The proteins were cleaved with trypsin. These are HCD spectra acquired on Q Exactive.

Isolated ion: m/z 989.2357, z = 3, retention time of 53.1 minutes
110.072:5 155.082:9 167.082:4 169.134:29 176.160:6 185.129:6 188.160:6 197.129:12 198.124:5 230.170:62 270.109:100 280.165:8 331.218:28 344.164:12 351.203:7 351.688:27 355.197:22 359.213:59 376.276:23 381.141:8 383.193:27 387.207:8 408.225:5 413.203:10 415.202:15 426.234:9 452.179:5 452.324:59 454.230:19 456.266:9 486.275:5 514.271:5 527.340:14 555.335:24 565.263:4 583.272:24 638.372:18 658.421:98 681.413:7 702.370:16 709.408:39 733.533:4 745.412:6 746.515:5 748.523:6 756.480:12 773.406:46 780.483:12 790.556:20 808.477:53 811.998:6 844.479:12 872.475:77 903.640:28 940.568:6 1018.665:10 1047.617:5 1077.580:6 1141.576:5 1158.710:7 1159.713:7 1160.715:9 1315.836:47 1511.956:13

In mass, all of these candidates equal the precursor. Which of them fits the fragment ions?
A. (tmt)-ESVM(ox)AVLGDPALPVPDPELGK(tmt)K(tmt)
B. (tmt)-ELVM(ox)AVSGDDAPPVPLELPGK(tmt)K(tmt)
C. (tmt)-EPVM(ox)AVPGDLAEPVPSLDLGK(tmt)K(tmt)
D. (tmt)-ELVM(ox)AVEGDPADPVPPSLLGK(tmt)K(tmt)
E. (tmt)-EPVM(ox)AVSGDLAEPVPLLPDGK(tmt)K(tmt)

Answer: C

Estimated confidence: very strong
Labelled peaks: 376.276 -> y1, 733.533 -> y2, 790.556 -> y3, 903.640 -> y4, 452.324 -> y4++, 1018.665 -> y5, 1315.836 -> y8, 658.421 -> y8++, 1511.956 -> y10, 756.480 -> y10++, 1047.617 -> y16++, 359.213 -> b1, 456.266 -> b2, 555.335 -> b3, 702.370 -> b4, 773.406 -> b5, 872.475 -> b6, 1141.576 -> b9, 811.998 -> y11-H2O++, 638.372 -> b4-CH4SO, 709.408 -> b5-CH4SO, 808.477 -> b6-CH4SO, 1077.580 -> b9-CH4SO, 331.218 -> a1, 527.340 -> a3, 745.412 -> a5, 844.479 -> a6, 155.082 -> internal PG, 169.134 -> internal PV-CO, 185.129 -> internal LA, 197.129 -> internal PV, 270.109 -> internal PGD, 344.164 -> internal PVM(ox), 383.193 -> internal PGDL, 413.203 -> internal PSLD, 415.202 -> internal PVM(ox)A, 454.230 -> internal PGDLA, 514.271 -> internal PVM(ox)AV, 583.272 -> internal PGDLAE, 230.170 -> intact tag